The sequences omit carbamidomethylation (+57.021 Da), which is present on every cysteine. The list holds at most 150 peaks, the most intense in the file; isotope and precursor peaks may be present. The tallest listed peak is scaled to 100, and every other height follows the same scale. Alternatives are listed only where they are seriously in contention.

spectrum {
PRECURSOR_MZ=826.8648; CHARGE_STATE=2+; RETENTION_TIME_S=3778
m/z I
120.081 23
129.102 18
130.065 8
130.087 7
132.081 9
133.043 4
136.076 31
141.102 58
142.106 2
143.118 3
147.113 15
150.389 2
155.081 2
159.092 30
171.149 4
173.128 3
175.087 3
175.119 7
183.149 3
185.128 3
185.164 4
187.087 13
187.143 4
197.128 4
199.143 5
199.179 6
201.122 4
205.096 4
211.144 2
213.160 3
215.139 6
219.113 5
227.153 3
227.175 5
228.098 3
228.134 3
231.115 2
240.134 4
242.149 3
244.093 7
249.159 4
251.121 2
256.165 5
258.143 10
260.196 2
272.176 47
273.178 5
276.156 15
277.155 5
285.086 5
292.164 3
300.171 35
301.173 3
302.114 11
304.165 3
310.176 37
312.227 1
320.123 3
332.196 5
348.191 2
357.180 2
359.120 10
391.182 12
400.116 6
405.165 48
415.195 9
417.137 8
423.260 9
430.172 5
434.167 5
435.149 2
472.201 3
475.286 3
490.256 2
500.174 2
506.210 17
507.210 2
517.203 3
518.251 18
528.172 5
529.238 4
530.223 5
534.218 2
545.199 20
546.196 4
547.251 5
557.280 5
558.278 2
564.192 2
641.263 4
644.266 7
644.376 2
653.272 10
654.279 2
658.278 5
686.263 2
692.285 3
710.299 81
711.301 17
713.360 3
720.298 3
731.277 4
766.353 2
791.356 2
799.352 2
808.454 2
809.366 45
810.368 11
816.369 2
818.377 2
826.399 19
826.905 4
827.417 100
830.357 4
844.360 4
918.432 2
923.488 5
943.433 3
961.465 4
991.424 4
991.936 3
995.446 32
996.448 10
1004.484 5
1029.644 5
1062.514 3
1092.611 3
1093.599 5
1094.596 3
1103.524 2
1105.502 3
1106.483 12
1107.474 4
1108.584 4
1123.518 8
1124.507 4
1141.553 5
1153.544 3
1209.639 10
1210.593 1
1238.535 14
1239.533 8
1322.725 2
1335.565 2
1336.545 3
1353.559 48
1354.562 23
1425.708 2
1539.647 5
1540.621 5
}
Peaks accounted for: [(147.113, "y1 +K"), (276.156, "y2 +E"), (391.182, "y3 +D"), (506.210, "y4 +D"), (653.272, "y5 +F"), (710.299, "y6 +G"), (809.366, "y7 +V"), (995.446, "y8 +W"), (1123.518, "y9 +Q"), (1238.535, "y10 +D"), (1353.559, "y11 +D"), (1539.647, "y12 +W"), (300.171, "b2 +IW"), (415.195, "b3 +D"), (530.223, "b4 +D"), (658.278, "b5 +Q"), (844.360, "b6 +W"), (943.433, "b7 +V"), (129.102, "y1-H2O"), (130.087, "y1-NH3"), (258.143, "y2-H2O"), (692.285, "y6-H2O"), (791.356, "y7-H2O"), (1105.502, "y9-H2O"), (1106.483, "y9-NH3"), (1335.565, "y11-H2O"), (1336.545, "y11-NH3"), (641.263, "b5-NH3"), (272.176, "a2"), (816.369, "a6"), (205.096, "int(GF)"), (244.093, "int(DQ)"), (302.114, "int(WD)"), (304.165, "int(VGF)"), (320.123, "int(GFD)"), (359.120, "int(DDQ)"), (417.137, "int(WDD)"), (430.172, "int(DQW)"), (435.149, "int(GFDD)"), (529.238, "int(DQWV)"), (545.199, "int(WDDQ)"), (120.081, "imm F"), (159.092, "imm W"), (273.178, "a2 isotope"), (301.173, "b2 isotope"), (507.210, "y4 isotope"), (654.279, "y5 isotope"), (711.301, "y6 isotope"), (810.368, "y7 isotope"), (996.448, "y8 isotope"), (1239.533, "y10 isotope"), (1354.562, "y11 isotope")]
Call: IWDDQWVGFDDEK (high)
Mods: none
Precursor mass error: -0.2 ppm
Share of listed intensity explained: 51%
Bonds covered: 12 of 12

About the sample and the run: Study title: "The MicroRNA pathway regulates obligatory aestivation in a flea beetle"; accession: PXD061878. Source species: Psylliodes chrysocephalus. Conditions of this sample: material: whole body, adult females (pool of 4). The protease here was trypsin. Tandem mass spectra were obtained on Q Exactive by means of HCD fragmentation.